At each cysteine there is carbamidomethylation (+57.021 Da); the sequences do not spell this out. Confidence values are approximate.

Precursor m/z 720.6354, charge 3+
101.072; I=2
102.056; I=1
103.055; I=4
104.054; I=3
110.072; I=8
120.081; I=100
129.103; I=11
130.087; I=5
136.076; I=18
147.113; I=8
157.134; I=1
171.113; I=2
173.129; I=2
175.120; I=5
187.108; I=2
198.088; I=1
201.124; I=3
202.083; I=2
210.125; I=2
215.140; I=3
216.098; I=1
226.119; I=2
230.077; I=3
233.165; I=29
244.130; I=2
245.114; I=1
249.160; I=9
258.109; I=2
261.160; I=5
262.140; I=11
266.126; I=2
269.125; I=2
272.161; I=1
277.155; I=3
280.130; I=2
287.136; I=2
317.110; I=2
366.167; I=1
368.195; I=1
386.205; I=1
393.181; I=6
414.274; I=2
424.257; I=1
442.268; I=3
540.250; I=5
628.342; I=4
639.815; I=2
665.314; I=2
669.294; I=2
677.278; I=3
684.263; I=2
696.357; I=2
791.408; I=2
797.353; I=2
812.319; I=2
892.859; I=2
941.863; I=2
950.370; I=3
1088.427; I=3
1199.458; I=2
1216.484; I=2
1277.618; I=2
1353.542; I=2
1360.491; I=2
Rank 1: FLDNSTEHQCMQEFMDK (confidence 99%)
Modifications: only the fixed ones | Formula: C90H134N24O32S3 | Error: +4.0 ppm | Explained intensity: 70% | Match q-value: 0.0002 | Protein: Histamine N-methyltransferase (HNMT, F7ATK9) | Location: 22-38 | Taxon: Equus caballus | Precursor neutral mass: 2158.884 Da | Order not shown by the fragments: F1-L2, N4-E7, C10-M11
Annotation:
- imm. Q, 101.072
- imm. E, 102.056
- imm. M, 104.054
- imm. H, 110.072
- imm. F, 120.081
- y1-H2O, 129.103
- y1-NH3, 130.087
- y1, 147.113
- int(NS), 202.083
- int(DN), 230.077
- a2, 233.165
- y2-H2O, 244.130
- y2-NH3, 245.114
- int(QE), 258.109
- b2, 261.160
- y2, 262.140
- int(HQ), 266.126
- int(DNS), 317.110
- y3, 393.181
- y4, 540.250
- y5, 669.294
- y10^2+, 677.278
- y6, 797.353
- y14^2+, 892.859
- y15-NH3^2+, 941.863
- y15^2+, 950.370
- y8, 1088.427
- y9-NH3, 1199.458
- y9, 1216.484
- y10, 1353.542

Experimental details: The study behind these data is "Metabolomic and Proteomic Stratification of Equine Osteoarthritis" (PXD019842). Organism: Equus caballus. Sample details: material: synovial fluid; extract: ProteoMiner depleted. Cleaved with trypsin. Data acquired on Q Exactive.